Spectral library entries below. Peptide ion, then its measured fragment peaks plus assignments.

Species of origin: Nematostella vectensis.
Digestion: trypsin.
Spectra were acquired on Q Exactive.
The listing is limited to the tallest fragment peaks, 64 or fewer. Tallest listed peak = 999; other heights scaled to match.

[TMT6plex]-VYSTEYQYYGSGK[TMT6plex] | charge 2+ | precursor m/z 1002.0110
136.075 Th / 109 (immonium Y)
138.054 Th / 90
140.047 Th / 351
150.055 Th / 38
158.135 Th / 34
164.046 Th / 54
168.065 Th / 94
176.159 Th / 159
182.057 Th / 46
186.075 Th / 44
188.159 Th / 73
204.086 Th / 58
229.165 Th / 32
230.169 Th / 999 (intact tag)
248.180 Th / 47
266.078 Th / 68
284.088 Th / 55
289.094 Th / 37
301.242 Th / 311 (a1)
307.104 Th / 124
325.114 Th / 92
329.237 Th / 509 (b1)
351.198 Th / 34
355.192 Th / 75
369.208 Th / 68
376.274 Th / 140 (y1)
433.296 Th / 179 (y2)
464.306 Th / 43 (a2)
492.300 Th / 247 (b2)
513.252 Th / 28
520.327 Th / 131 (y3)
554.277 Th / 32
577.348 Th / 371 (y4)
579.332 Th / 155 (b3)
662.368 Th / 51 (b4-H2O)
680.379 Th / 98 (b4)
740.411 Th / 291 (y5)
791.408 Th / 32 (b5-H2O)
809.421 Th / 285 (b5)
903.473 Th / 286 (y6)
944.490 Th / 60 (a6)
962.046 Th / 53
972.484 Th / 160 (b6)
989.508 Th / 42
1014.507 Th / 57 (y7-NH3)
1031.530 Th / 119 (y7)
1072.544 Th / 49 (a7)
1100.541 Th / 275 (b7)
1194.595 Th / 178 (y8)
1235.611 Th / 34 (a8)
1263.604 Th / 138 (b8)
1323.636 Th / 69 (y9)
1424.683 Th / 63 (y10)
1426.665 Th / 79 (b9)
1483.689 Th / 30 (b10)
1511.716 Th / 143 (y11)
1561.848 Th / 66
1570.713 Th / 27 (b11)
1656.761 Th / 27 (y12-H2O)
1674.776 Th / 176 (y12)
1773.856 Th / 48
1827.876 Th / 42
1844.881 Th / 155
1984.991 Th / 90
ID confidence: very strong, 99%

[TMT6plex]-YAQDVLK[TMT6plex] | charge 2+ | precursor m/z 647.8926
102.055 Th / 58
104.053 Th / 37
110.071 Th / 263
112.087 Th / 59
116.070 Th / 34
120.080 Th / 35
133.043 Th / 37
136.075 Th / 210 (immonium Y)
140.047 Th / 291
158.092 Th / 84
158.135 Th / 58
164.046 Th / 56
168.065 Th / 88
171.076 Th / 33
175.118 Th / 190
176.159 Th / 163
188.159 Th / 126
215.113 Th / 58
230.169 Th / 999 (intact tag)
248.180 Th / 83
266.078 Th / 76
287.191 Th / 175
307.104 Th / 43
351.196 Th / 41
365.237 Th / 89 (a1)
369.209 Th / 61
372.279 Th / 151
376.274 Th / 377 (y1)
393.232 Th / 197 (b1)
400.274 Th / 145
464.269 Th / 93 (b2)
489.358 Th / 146 (y2)
505.316 Th / 55
513.250 Th / 39
531.262 Th / 34
570.344 Th / 51
579.306 Th / 46
588.426 Th / 171 (y3)
592.326 Th / 60 (b3)
639.379 Th / 36 (parent-NH3 2+)
643.305 Th / 40
663.421 Th / 36
672.384 Th / 34
701.383 Th / 67
703.451 Th / 84 (y4)
707.353 Th / 318 (b4)
772.419 Th / 35
806.422 Th / 150 (b5)
829.441 Th / 138
831.511 Th / 68 (y5)
878.378 Th / 32
895.405 Th / 233
902.548 Th / 151 (y6)
919.505 Th / 98 (b6)
964.510 Th / 40
992.503 Th / 39
994.558 Th / 32
1065.508 Th / 75
1065.609 Th / 80
1119.514 Th / 46
1119.634 Th / 39
1136.545 Th / 245
1136.647 Th / 96
1137.641 Th / 398
ID confidence: very strong, 99%